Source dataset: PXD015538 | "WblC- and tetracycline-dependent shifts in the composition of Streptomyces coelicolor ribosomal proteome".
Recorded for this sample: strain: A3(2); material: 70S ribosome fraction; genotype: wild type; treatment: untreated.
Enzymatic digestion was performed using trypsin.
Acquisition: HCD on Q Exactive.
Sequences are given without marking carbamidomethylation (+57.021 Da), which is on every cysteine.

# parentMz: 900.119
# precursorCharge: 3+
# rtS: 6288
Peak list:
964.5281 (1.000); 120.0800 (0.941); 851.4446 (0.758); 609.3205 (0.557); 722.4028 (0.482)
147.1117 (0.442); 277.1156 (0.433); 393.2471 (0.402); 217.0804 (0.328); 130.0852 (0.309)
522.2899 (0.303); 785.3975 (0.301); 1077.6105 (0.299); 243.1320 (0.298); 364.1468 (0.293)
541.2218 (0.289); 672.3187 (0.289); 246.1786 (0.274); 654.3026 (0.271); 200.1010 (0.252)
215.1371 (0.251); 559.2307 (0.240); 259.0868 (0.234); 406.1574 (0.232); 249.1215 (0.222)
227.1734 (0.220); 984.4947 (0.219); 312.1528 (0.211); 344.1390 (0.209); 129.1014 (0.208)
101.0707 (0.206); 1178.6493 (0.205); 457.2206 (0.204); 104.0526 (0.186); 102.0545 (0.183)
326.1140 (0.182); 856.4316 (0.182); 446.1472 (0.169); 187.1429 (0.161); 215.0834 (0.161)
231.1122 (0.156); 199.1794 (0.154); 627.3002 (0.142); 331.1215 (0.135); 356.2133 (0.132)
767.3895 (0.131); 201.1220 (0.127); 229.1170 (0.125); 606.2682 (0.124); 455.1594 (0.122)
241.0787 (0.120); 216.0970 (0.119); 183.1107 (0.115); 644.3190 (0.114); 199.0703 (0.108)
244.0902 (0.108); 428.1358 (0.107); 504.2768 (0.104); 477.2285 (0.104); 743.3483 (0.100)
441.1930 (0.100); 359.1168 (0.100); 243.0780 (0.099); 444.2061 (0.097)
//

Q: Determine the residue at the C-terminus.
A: Lysine (K)

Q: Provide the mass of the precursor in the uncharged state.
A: By the relation M = (m/z − 1.00728) × 3, M is 2697.335 Da.

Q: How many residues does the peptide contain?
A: Peptide length = 23 residues.

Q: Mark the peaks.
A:
m/z 147.1117: y1
m/z 246.1786: y2
m/z 393.2471: y3
m/z 522.2899: y4
m/z 609.3205: y5
m/z 722.4028: y6
m/z 851.4446: y7
m/z 964.5281: y8
m/z 1077.6105: y9
m/z 1178.6493: y10
m/z 201.1220: b2
m/z 444.2061: b4
m/z 559.2307: b5
m/z 672.3187: b6
m/z 785.3975: b7
m/z 856.4316: b8
m/z 984.4947: b9
m/z 129.1014: y1-H2O
m/z 130.0852: y1-NH3
m/z 504.2768: y4-H2O
m/z 183.1107: b2-H2O
m/z 312.1528: b3-NH3
m/z 541.2218: b5-H2O
m/z 654.3026: b6-H2O
m/z 767.3895: b7-H2O
m/z 644.3190: a6
m/z 187.1429: internal-TL-CO
m/z 199.0703: internal-SE-H2O
m/z 199.1794: internal-LL-CO
m/z 200.1010: internal-AQ
m/z 215.1371: internal-TL
m/z 216.0970: internal-SQ
m/z 217.0804: internal-SE
m/z 227.1734: internal-LL
m/z 229.1170: internal-DL
m/z 243.1320: internal-IE
m/z 244.0902: internal-QD
m/z 249.1215: internal-FE-CO
m/z 277.1156: internal-FE
m/z 331.1215: internal-SQD
m/z 356.2133: internal-LIE
m/z 359.1168: internal-QDD
m/z 364.1468: internal-SEF
m/z 406.1574: internal-FEE
m/z 446.1472: internal-SQDD
m/z 477.2285: internal-LSEF
m/z 101.0707: imm(Q)
m/z 102.0545: imm(E)
m/z 104.0526: imm(M)
m/z 120.0800: imm(F)

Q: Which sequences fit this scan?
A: LSQDDLLAQFEEMTLIELSEFVK (confidence 0.99)

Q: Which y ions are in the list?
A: y1, y2, y3, y4, y5, y6, y7, y8, y9 and y10.